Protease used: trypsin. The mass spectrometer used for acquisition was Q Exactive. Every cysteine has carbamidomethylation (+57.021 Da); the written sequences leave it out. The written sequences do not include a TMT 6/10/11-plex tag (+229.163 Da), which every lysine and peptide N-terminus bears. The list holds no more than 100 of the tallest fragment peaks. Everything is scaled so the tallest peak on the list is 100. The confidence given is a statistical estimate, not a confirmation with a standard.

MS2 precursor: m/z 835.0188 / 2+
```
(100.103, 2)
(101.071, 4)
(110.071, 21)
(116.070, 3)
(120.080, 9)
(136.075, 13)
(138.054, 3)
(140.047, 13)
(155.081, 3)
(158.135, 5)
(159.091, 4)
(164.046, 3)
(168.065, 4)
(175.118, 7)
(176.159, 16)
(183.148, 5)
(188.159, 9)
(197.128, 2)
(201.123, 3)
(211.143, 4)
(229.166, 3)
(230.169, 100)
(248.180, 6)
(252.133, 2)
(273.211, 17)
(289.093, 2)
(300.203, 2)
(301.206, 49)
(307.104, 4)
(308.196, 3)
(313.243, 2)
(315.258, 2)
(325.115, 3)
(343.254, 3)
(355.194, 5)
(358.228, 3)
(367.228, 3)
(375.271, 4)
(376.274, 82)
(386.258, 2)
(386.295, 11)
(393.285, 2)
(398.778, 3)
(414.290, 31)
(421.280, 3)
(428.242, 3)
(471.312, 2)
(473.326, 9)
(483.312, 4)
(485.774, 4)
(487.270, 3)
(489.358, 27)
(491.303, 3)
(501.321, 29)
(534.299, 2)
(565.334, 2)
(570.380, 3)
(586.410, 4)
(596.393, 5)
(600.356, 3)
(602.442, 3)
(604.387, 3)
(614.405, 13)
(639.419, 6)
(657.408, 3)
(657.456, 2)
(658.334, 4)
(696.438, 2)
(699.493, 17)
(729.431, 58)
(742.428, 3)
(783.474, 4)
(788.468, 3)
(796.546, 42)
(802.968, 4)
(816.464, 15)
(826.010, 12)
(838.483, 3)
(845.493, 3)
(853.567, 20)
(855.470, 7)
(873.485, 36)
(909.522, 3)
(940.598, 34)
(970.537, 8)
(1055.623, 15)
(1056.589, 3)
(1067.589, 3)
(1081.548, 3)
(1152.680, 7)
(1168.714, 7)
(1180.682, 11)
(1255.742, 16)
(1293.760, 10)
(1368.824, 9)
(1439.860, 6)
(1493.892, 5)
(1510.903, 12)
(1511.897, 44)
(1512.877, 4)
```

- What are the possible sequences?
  {"ALSLDSGPPLIK": 0.99}

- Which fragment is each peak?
  155.081 (internal-GP) | 183.148 (internal-PL-CO) | 201.123 (internal-LS) | 211.143 (internal-PL) | 230.169 (tag ion) | 252.133 (internal-GPP) | 273.211 (a1) | 301.206 (b1) | 308.196 (internal-PPL) | 376.274 (y1) | 386.295 (a2) | 414.290 (b2) | 421.280 (internal-PPLI) | 473.326 (a3) | 483.312 (b3-H2O) | 489.358 (y2) | 501.321 (b3) | 586.410 (a4) | 596.393 (b4-H2O) | 602.442 (y3) | 614.405 (b4) | 699.493 (y4) | 729.431 (b5) | 788.468 (a6) | 796.546 (y5) | 816.464 (b6) | 826.010 (parent-H2O 2+) | 845.493 (a7) | 853.567 (y6) | 855.470 (b7-H2O) | 873.485 (b7) | 940.598 (y7) | 970.537 (b8) | 1055.623 (y8) | 1067.589 (b9) | 1152.680 (a10) | 1168.714 (y9) | 1180.682 (b10) | 1255.742 (y10) | 1293.760 (b11) | 1368.824 (y11)

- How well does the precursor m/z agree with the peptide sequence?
  Theoretical m/z 835.0187; mass error +0.2 ppm.

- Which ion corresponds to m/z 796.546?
  At m/z 796.546: y5, corresponding to the last 5 residues (PPLIK), charge 1+.

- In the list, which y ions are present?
  y1, y2, y3, y4, y5, y6, y7, y8, y9, y10 and y11.

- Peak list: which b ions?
  b1, b2, b3, b4, b5, b6, b7, b8, b9, b10 and b11.